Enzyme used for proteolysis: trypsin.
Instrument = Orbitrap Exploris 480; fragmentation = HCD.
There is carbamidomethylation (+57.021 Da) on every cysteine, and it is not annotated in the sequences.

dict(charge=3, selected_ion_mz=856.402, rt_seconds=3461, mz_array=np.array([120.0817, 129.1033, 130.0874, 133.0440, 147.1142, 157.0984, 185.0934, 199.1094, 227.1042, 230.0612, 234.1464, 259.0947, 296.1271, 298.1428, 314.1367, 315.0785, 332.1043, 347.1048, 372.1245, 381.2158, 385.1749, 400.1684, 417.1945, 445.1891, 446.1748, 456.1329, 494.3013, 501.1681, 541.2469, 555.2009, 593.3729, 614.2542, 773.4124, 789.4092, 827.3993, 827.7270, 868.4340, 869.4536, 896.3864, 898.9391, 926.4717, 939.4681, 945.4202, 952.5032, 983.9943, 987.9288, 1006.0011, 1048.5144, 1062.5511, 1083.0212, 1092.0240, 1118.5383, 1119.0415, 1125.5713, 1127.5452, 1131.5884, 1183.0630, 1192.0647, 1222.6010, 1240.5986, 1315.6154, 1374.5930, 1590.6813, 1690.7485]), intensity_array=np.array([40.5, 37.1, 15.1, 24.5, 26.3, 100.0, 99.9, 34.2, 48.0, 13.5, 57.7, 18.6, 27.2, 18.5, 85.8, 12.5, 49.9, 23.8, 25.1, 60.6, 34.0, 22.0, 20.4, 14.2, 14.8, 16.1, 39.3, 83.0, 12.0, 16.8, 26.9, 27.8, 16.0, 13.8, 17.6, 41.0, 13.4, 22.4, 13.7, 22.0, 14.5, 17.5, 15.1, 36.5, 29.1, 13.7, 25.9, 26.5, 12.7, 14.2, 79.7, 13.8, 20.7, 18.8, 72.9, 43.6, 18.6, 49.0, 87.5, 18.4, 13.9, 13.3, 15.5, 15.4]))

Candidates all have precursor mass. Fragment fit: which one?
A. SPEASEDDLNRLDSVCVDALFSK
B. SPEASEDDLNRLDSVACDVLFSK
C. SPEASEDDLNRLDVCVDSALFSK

Candidate B. Tally of matched b and y ions: 16 for A, 19 for B and 15 for C.

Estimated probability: 0.99
Fragment assignments: 120.0817 = immonium F; 129.1033 = y1-H2O; 130.0874 = y1-NH3; 133.0440 = immonium C(cam); 147.1142 = y1; 157.0984 = a2; 185.0934 = b2; 199.1094 = int. PE-CO; 227.1042 = int. PE; 234.1464 = y2; 296.1271 = b3-H2O; 298.1428 = int. PEA; 314.1367 = b3; 347.1048 = int. ACD; 381.2158 = y3; 385.1749 = b4; 446.1748 = int. VACD; 494.3013 = y4; 593.3729 = y5; 827.3993 = y22(3+); 827.7270 = y22(3+)+i; 868.4340 = y7; 926.4717 = y16(2+); 939.4681 = y8; 983.9943 = y17(2+); 987.9288 = b18(2+); 1048.5144 = y18(2+); 1083.0212 = y19-H2O(2+); 1092.0240 = y19(2+); 1118.5383 = y20-H2O(2+); 1119.0415 = y20-NH3(2+); 1125.5713 = y10; 1127.5452 = y20(2+); 1183.0630 = y21-H2O(2+); 1192.0647 = y21(2+); 1240.5986 = y11